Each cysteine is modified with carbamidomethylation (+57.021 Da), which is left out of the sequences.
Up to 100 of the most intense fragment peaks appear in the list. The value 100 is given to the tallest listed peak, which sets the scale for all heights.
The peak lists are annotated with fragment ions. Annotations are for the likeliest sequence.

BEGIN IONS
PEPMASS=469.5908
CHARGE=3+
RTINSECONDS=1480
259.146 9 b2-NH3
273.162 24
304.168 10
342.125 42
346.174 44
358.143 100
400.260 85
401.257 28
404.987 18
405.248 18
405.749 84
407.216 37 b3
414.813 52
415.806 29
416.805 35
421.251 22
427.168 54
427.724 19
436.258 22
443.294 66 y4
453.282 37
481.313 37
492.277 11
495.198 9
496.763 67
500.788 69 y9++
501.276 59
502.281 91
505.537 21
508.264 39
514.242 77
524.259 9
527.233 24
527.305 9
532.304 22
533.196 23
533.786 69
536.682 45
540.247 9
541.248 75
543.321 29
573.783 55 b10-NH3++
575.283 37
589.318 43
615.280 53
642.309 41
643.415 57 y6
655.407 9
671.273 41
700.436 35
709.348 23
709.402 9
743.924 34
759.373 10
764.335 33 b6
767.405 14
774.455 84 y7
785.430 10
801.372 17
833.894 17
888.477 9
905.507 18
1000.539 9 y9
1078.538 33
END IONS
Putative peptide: FKMPEMSIKAPK
Probability correct: 0.90
Explained intensity: 18%; Bonds covered: 4 of 11; Taxon: Ovis aries; Stretches of unproven order: F1-M3, P4-E5, S7-I8, K9-K12

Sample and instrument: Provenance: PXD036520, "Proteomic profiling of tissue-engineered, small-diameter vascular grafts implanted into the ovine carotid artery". Biological source: Ovis aries. Enzymatic digestion was performed using trypsin. Spectra were acquired on timsTOF Pro.